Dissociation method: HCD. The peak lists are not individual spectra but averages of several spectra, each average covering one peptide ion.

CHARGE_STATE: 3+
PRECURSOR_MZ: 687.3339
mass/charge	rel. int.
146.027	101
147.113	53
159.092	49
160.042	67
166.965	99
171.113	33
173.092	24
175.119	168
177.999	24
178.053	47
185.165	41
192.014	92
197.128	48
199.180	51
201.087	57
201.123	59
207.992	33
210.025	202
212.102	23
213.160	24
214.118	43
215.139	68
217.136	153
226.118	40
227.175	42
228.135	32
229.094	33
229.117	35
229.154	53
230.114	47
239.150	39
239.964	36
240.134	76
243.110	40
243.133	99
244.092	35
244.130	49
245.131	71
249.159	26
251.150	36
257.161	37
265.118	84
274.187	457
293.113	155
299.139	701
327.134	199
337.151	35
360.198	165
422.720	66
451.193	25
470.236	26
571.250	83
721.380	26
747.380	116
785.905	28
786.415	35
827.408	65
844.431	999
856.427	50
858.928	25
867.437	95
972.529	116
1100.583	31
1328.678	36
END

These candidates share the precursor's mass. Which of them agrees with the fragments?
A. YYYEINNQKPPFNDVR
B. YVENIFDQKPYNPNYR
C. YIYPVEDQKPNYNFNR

YYYEINNQKPPFNDVR, listed as A. The number of matched b and y ions is 12 for A, 1 for B and 2 for C.

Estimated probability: 99%
Explained peaks: y7 (844.431), a2 (299.139), y2 (274.187), b2 (327.134), y1 (175.119), int(YE) (293.113), int(PF-CO) (217.136), y6 (747.380), y8 (972.529), int(EI) (243.133), y14++ (867.437), int(YE-CO) (265.118), int(PPFND) (571.250), int(PF) (245.131), int(EI-CO) (215.139), y7++ (422.720), y7-NH3 (827.408), int(NQ) (243.110), y2-NH3 (257.161), y11 (1328.678), y13++ iso1 (786.415), int(NN) (229.094), int(IN) (228.135), y9 (1100.583), y13++ (785.905), int(INNQ) (470.236), y12++ (721.380), y14-NH3++ (858.928)